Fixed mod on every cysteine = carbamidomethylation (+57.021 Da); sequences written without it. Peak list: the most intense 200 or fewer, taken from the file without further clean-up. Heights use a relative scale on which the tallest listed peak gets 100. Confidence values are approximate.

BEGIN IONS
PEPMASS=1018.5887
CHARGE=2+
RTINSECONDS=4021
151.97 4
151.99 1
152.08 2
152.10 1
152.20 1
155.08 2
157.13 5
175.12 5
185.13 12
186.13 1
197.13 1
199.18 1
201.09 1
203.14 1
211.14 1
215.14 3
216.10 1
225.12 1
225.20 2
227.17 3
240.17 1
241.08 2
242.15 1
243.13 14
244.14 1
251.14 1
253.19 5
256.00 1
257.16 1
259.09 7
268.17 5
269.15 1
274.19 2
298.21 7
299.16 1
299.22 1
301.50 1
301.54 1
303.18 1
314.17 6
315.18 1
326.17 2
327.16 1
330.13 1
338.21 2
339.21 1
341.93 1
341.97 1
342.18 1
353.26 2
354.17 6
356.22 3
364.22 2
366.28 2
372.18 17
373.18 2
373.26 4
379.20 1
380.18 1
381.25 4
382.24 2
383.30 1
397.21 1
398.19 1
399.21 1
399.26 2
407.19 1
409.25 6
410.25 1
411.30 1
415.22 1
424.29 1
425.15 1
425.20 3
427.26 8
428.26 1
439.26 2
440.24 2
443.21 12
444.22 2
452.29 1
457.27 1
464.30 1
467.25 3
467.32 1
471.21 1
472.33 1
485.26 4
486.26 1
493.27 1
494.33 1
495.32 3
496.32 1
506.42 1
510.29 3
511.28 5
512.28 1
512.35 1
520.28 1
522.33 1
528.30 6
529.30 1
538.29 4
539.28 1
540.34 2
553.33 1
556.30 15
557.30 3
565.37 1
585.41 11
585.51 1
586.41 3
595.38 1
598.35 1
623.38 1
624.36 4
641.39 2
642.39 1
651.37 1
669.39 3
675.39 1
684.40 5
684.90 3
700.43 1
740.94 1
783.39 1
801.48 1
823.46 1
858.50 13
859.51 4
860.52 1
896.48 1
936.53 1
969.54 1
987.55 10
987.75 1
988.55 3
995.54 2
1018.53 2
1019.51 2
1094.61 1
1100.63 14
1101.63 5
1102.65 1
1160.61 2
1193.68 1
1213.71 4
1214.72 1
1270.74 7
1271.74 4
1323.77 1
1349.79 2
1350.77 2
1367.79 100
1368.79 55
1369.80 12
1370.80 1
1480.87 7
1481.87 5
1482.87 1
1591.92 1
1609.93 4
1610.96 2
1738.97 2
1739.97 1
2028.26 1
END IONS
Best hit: LALEELPGLLEGTDLVVVR
Confidence: 0.99
Alternative assignments: none close
Modified residues: none | Elemental formula: C92H158N22O29 | Explained intensity: 82% | Backbone bonds with an ion: 17 of 18 | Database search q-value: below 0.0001
Fragment ions:
1367.79 y13
1368.79 y13 13C
372.18 int. LEE
556.30 b5
1100.63 y10
243.13 int. LE
858.50 y8
443.21 int. ALEE
185.13 b2
1369.80 y13 13C2
585.41 y5
987.55 y9
427.26 b4
1270.74 y12
1480.87 y14
298.21 b3
259.09 int. EE
528.30 a5
314.17 int. ALE
409.25 b4-H2O
354.17 int. LEE-H2O
1101.63 y10 13C
268.17 int. LPG
684.40 y13++
157.13 a2
175.12 y1
1481.87 y14 13C
1609.93 y15
485.26 int. LEEL
538.29 b5-H2O
381.25 int. LPGL
859.51 y8 13C
373.26 y3
1213.71 y11
1271.74 y12 13C
557.30 b5 13C
510.29 int. PGLLE
988.55 y9 13C
356.22 int. LLE
669.39 b6
215.14 int. LE-CO
586.41 y5 13C
227.17 int. LL
684.90 y13++ 13C
338.21 int. LLE-H2O
641.39 a6
1349.79 y13-H2O
373.18 int. LEE 13C
399.26 a4
1350.77 y13-NH3
444.22 int. ALEE 13C
155.08 int. PG
274.19 y2
241.08 int. EE-H2O
1738.97 y16
1214.72 y11 13C
969.54 y9-H2O
199.18 int. LL-CO
472.33 y4
700.43 y6
1739.97 y16 13C
823.46 b8
1370.80 y13 13C3
410.25 b4-H2O 13C
936.53 b9
740.94 y14++
397.21 int. ELPG
315.18 int. ALE 13C
244.14 int. LE 13C
1482.87 y14 13C2
299.22 b3 13C
651.37 b6-H2O
642.39 a6 13C
339.21 int. LLE-H2O 13C
860.52 y8 13C2
801.48 y7
529.30 a5 13C
486.26 int. LEEL 13C
186.13 b2 13C
428.26 b4 13C
1591.92 y15-H2O
411.30 int. LVVV
675.39 y13-H2O++
225.12 int. LE-H2O
211.14 int. LP
257.16 y2-NH3

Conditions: The sample under study is from Streptomyces peucetius subsp. caesius. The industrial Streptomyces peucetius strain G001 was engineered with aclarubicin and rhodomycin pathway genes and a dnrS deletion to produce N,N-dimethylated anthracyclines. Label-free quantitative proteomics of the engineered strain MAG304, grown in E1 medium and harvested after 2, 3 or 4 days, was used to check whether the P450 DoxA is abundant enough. Enzyme: trypsin. Mass spectrometer: Q Exactive HF. Fragmentation method: HCD.